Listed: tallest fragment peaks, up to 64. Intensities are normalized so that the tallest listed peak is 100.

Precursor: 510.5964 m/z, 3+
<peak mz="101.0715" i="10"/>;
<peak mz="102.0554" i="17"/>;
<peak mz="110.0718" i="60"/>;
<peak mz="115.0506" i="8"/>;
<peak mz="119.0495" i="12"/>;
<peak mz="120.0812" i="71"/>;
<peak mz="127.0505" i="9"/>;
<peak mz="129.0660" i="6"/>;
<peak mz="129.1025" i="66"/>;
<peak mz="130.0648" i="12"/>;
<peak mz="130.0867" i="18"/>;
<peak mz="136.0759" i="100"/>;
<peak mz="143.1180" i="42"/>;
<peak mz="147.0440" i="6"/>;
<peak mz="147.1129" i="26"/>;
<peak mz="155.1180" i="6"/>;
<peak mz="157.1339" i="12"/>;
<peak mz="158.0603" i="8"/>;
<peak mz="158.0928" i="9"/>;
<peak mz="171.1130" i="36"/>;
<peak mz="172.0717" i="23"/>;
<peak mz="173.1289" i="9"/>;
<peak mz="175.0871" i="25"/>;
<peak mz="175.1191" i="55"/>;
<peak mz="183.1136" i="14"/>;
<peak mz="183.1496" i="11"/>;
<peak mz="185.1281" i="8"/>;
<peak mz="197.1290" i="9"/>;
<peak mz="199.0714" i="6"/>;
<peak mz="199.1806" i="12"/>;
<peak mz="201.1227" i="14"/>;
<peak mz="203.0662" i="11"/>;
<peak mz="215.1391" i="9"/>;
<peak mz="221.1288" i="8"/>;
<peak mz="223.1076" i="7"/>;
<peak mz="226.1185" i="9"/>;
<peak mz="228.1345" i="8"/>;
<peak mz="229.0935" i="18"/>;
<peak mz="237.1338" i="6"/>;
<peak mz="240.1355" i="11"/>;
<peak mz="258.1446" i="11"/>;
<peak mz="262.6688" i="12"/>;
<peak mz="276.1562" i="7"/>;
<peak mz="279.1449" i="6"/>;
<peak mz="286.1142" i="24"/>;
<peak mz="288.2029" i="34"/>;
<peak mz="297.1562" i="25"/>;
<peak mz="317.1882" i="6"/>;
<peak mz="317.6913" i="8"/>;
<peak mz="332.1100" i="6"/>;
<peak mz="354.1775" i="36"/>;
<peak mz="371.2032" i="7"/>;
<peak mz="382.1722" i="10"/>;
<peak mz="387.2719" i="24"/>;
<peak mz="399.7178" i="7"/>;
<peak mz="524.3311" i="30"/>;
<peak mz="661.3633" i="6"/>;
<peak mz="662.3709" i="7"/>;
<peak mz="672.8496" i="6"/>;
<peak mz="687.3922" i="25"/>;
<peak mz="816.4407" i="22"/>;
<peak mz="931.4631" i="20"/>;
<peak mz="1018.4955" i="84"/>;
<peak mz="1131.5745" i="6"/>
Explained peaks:
| m/z | ion |
|---|---|
| 175.12 | y1+ +R |
| 288.20 | y2+ +I |
| 387.27 | y3+ +V |
| 524.33 | y4+ +H |
| 262.67 | y4++ |
| 687.39 | y5+ +Y |
| 816.44 | y6+ +E |
| 931.46 | y7+ +D |
| 1018.50 | y8+ +S |
| 1131.57 | y9+ +I |
| 171.11 | b2+ +LG |
| 228.13 | b3+ +G |
| 158.09 | y1-NH3+ |
| 399.72 | y6-H2O++ |
| 382.17 | b5-NH3+ |
| 143.12 | a2+ |
| 115.05 | int(GG) |
| 172.07 | int(GN) |
| 173.13 | int(IS-CO) |
| 183.11 | int(IS-H2O) |
| 201.12 | int(IS) |
| 203.07 | int(SD) |
| 229.09 | int(GGN) |
| 237.13 | int(HV) |
| 240.14 | int(GIS-H2O) |
| 258.14 | int(GIS) |
| 286.11 | int(GGNG) |
| 332.11 | int(SDE) |
| 102.06 | immonium E |
| 110.07 | immonium H |
| 136.08 | immonium Y |
Proposed sequence: LGGNGISDEYHVIR, 0.99
Monoisotopic mass: 1528.7634 Da; Share of listed intensity explained: 61%; Bond coverage: 11 of 13; Protein match: Glutaryl-CoA dehydrogenase, mitochondrial (GCDH, Q92947); Location: 389-402; Species: Homo sapiens; Residues whose order the peaks leave open: L1-G2, N4-G5

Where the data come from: Species: Homo sapiens. MS2 fragmentation method: HCD.